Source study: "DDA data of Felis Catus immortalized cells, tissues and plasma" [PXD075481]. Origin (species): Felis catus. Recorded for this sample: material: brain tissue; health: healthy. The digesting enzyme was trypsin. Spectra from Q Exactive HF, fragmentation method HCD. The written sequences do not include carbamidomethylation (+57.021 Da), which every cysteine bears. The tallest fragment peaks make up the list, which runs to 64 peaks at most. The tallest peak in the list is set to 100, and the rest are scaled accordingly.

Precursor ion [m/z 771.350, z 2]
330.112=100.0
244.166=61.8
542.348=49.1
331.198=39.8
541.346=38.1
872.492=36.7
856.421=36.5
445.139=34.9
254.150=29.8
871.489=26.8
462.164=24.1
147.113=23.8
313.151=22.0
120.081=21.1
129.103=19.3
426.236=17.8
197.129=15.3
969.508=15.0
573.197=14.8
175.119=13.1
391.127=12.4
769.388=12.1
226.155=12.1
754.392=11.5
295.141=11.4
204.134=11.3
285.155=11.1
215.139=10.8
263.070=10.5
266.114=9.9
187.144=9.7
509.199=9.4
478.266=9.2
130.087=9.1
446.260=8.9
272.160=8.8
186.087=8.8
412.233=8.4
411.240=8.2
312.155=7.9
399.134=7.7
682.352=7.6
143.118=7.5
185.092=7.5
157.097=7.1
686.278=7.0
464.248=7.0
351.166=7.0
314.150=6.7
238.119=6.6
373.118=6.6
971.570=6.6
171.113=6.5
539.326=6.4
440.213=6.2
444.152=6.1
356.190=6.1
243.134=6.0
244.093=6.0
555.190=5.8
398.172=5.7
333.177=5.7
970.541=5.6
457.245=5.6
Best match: [Gln->pyro-Glu]-QAM[Oxidation]DQISSGFFSPK [very strong]
Mods: cyclisation to pyroglutamate on the N-terminus and oxidation on M3
Elemental formula: C68H100N16O23S
Calculated mass: 1540.6868 Da
Share of listed intensity explained: 49%
Backbone bonds with an ion: 10 of 13
Protein match: Alpha-1,4 glucan phosphorylase (PYGL, A0ABI7VWS2)
Protein positions: 771-784
Organism: Felis catus
Measured neutral mass: 1540.685 Da
Ion assignments: 147.113: y_1, 244.166: y_2, 331.198: y_3, 478.266: y_4, 682.352: y_6, 769.388: y_7, 856.421: y_8, 969.508: y_9, 330.112: b_3, 445.139: b_4, 573.197: b_5, 686.278: b_6, 129.103: y_1-H2O, 130.087: y_1-NH3, 226.155: y_2-H2O, 266.114: b_3-CH4SO, 509.199: b_5-CH4SO, 555.190: b_5-H2O, 391.127: int M[Oxidation]DQ, 462.164: int AM[Oxidation]DQ, 120.081: imm(F)
Probable second peptide in the scan: LTGLNAVPSQILEGK, 2+, precursor 770.44. Ions: 204.134: y_2, 215.139: b_2, 272.160: b_3, 333.177: y_3, 446.260: y_4, 871.489: y_8